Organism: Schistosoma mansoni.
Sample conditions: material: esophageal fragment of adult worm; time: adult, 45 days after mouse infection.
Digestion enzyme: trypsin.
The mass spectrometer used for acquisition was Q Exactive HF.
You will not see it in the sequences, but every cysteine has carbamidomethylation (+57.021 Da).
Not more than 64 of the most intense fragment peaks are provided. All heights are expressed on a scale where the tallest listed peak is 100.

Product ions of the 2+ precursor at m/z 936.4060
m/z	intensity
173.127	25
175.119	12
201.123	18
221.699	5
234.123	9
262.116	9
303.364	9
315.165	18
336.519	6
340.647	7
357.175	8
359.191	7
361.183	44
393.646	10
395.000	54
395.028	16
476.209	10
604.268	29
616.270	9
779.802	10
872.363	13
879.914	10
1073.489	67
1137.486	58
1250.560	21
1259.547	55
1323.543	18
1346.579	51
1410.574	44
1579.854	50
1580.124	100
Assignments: {"y1+": 175.119, "y3+": 361.183, "y4+": 476.209, "y5+": 604.268, "y10+": 1137.486, "y12+": 1323.543, "y13+": 1410.574, "b2+": 201.123, "b3+": 315.165, "y10-CH4SO+": 1073.489, "y12-CH4SO+": 1259.547, "y13-CH4SO+": 1346.579, "a2+": 173.127, "internal IQD": 357.175}
Possible sequences:
1. SLNFSGEGSEM[Oxidation]IQDGER [secure, 99%]
Mass error: -1.5 ppm
Explained intensity: 57%
Protein match: Beta'-coat protein (A0A3Q0KCM5)
Taxon: Schistosoma mansoni